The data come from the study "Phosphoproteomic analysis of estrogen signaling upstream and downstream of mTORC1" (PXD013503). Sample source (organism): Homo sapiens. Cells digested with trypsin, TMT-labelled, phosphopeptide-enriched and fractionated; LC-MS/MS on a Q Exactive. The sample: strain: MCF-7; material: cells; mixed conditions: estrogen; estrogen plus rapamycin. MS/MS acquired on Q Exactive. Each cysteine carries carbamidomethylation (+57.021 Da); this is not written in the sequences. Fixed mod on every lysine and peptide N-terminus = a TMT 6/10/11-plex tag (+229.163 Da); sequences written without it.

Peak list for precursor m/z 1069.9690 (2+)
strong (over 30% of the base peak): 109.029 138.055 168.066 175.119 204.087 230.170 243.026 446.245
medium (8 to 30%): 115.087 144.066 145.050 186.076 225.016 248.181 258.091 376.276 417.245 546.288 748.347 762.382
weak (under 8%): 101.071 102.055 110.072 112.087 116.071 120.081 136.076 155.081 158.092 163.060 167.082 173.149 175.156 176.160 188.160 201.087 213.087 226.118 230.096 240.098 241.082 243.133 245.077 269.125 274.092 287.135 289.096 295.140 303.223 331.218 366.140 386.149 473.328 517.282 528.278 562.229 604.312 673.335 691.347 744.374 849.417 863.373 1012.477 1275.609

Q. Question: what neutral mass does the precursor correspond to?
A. From (m/z − 1.00728) × 2 we get 2137.923 Da.

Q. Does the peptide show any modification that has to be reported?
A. Yes. To be listed: phosphorylation on S8.

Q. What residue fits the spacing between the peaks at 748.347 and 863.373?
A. That is a gap of 115.026, so it matches aspartate (D) (residue mass 115.027).

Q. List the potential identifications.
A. TDASSASS[Phospho]FLDSDELER [probable, 85%]; else TDASSAS[Phospho]SFLDSDELER [unlikely, 10%]
Positional isomers that this scan does not fully resolve.

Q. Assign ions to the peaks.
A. [(102.055, "imm. E"), (112.087, "imm. R-NH3"), (120.081, "imm. F"), (158.092, "y1-NH3"), (175.119, "y1"), (230.170, "intact tag"), (287.135, "y2-NH3"), (303.223, "a1"), (331.218, "b1"), (417.245, "y3"), (446.245, "b2"), (517.282, "b3"), (528.278, "y4-H2O"), (546.288, "y4"), (604.312, "b4"), (673.335, "b5-H2O"), (691.347, "b5"), (744.374, "b6-H2O"), (748.347, "y6"), (762.382, "b6"), (849.417, "b7"), (863.373, "y7")]

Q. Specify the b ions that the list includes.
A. b1, b2, b3, b4, b5, b6 and b7.

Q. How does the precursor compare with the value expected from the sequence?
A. The theoretical m/z is 1069.9700, which gives an error of -1.0 ppm.

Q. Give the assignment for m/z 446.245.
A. m/z 446.245 is identified as b2, representing the first 2 residues (TD), charge 1+.